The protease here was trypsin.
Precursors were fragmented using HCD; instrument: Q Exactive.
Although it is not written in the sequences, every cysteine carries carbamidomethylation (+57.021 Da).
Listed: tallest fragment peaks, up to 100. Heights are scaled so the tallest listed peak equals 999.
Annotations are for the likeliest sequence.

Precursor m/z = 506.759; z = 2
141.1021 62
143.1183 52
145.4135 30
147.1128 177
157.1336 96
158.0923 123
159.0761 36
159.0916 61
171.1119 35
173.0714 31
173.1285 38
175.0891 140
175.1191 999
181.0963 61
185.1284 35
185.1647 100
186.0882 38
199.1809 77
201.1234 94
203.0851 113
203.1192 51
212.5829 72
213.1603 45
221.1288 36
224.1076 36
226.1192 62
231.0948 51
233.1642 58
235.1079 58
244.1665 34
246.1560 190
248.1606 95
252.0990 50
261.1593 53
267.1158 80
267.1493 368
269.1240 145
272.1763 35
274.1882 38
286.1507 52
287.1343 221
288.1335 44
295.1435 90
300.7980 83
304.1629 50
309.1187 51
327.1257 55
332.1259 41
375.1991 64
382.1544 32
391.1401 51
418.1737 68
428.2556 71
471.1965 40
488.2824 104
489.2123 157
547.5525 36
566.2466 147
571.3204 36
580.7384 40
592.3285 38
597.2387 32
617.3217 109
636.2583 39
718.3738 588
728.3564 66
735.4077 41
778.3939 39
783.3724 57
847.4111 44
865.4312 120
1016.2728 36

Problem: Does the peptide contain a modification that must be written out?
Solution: No modification to report.

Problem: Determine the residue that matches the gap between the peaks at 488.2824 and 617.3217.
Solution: The observed gap, 129.0393, agrees with the residue mass of glutamate (E), 129.0426.

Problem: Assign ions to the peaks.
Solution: 175.1191 = y1, 246.1560 = y2, 375.1991 = y3, 488.2824 = y4, 617.3217 = y5, 718.3738 = y6, 295.1435 = b2, 158.0923 = y1-NH3, 267.1493 = a2

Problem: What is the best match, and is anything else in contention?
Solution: FFTELEAR - 99%

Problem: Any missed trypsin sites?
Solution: Count: 0.

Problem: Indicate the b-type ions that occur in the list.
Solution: b2.

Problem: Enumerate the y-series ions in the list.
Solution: y1, y2, y3, y4, y5 and y6.